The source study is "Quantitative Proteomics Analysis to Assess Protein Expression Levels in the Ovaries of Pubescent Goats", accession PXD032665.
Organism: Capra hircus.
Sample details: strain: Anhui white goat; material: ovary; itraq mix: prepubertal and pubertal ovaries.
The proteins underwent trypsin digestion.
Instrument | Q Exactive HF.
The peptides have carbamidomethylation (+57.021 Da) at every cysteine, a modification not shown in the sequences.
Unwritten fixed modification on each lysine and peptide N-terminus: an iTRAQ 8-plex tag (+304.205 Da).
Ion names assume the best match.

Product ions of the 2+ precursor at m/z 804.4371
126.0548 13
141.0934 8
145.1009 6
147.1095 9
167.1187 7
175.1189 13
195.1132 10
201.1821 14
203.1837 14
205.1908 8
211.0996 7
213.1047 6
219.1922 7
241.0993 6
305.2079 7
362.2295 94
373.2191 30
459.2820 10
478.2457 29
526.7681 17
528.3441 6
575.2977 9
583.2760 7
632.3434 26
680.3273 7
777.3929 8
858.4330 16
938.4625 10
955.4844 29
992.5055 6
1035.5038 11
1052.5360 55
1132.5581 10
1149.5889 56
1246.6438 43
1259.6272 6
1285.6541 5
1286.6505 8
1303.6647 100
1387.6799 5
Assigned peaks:
ion	m/z
b1	362.2295
y11	1149.5889
y10	1052.5360
y12	1246.6438
y3	373.2191
y9	955.4844
y9^2	478.2457
y10^2	526.7681
y8	858.4330
y1	175.1189
y10-17	1035.5038
y11-17	1132.5581
y9-17	938.4625
internal-PP	195.1132
b2	459.2820
y11^2	575.2977
internal-PP-28	167.1187
internal-PPTASE	583.2760
a3	528.3441
Suggested sequence: GPPPPPTASEPTR, probability 99%
Modified residues: only the fixed ones
Precursor error: -1.6 ppm
Cleavages seen: 7 of 12
Observed mass: 1606.860 Da
Order not fixed by the main ion series: P6-E10, P11-T12